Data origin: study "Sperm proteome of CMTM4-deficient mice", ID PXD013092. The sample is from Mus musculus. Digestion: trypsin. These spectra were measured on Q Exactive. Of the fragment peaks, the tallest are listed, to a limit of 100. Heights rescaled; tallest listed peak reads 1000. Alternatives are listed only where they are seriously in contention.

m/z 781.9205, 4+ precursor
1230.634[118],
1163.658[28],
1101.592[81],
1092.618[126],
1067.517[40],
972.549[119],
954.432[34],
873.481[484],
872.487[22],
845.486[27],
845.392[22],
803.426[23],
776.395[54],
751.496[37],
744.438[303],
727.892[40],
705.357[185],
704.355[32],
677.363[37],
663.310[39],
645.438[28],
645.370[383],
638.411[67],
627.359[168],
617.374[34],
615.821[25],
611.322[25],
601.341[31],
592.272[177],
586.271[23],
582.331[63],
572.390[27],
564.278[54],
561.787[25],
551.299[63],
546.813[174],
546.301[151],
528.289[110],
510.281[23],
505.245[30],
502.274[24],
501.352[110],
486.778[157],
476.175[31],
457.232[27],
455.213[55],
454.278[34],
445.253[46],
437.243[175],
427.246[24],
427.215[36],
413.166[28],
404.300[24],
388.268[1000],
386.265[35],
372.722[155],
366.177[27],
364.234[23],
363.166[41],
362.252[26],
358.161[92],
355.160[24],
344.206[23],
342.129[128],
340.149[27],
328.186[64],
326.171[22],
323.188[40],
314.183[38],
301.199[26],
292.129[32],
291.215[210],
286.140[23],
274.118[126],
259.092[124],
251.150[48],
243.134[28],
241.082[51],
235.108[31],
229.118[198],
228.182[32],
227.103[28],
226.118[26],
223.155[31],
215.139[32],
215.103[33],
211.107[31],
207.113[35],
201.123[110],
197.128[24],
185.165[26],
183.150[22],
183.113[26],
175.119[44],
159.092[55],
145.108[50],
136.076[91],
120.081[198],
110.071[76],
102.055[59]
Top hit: (itraq4)-AAGTTVVEVEEIVDIGSFAPEDIHIPK(itraq4) - 99%
Chemical formula: C135[13C]6H226N32[15N]2O45
Calculated monoisotopic mass: 3123.6583 Da
Error: -1.7 ppm
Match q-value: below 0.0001
Taxon: Mus musculus
Fragment annotation:
| m/z | ion |
|---|---|
| 388.268 | y2 |
| 873.481 | b8 |
| 645.370 | b6 |
| 744.438 | b7 |
| 291.215 | y1 |
| 229.118 | int. VE |
| 120.081 | immonium F |
| 705.357 | int. PEDIHI |
| 592.272 | int. PEDIH |
| 546.813 | y8^2+ |
| 627.359 | b6-H2O |
| 546.301 | b5 |
| 342.129 | int. PED |
| 274.118 | int. GSF-H2O |
| 1092.618 | y8 |
| 259.092 | int. EE |
| 972.549 | b9 |
| 1230.634 | b11 |
| 528.289 | b5-H2O |
| 201.123 | int. TV |
| 501.352 | y3 |
| 358.161 | int. EVE |
| 1101.592 | b10 |
| 110.071 | immonium H |
| 638.411 | y4 |
| 328.186 | int. VVE |
| 582.331 | y9^2+ |
| 102.055 | immonium E |
| 455.213 | int. PEDI |
| 241.082 | int. EE-H2O |
| 145.108 | tag ion |
| 251.150 | int. IH |
| 445.253 | b4 |
| 363.166 | int. GSFA |
| 727.892 | y12^2+ |
| 751.496 | y5 |
| 207.113 | int. SF-CO |
| 617.374 | a6 |
| 215.103 | int. VD |
| 215.139 | int. EI-CO |
| 292.129 | int. GSF |
| 235.108 | int. SF |
| 211.107 | int. VE-H2O |
| 223.155 | int. IH-CO |
| 413.166 | int. APED |
| 243.134 | int. EI |
| 1163.658 | y9 |
| 227.103 | int. PE |
| 457.232 | int. VEVE |
| 340.149 | int. EVE-H2O |
| 366.177 | int. DIH |
| 845.486 | a8 |
| 183.113 | int. TV-H2O |
| 427.246 | b4-H2O |
| 364.234 | int. IHI |
| 286.140 | int. DIG |
| 344.206 | b3 |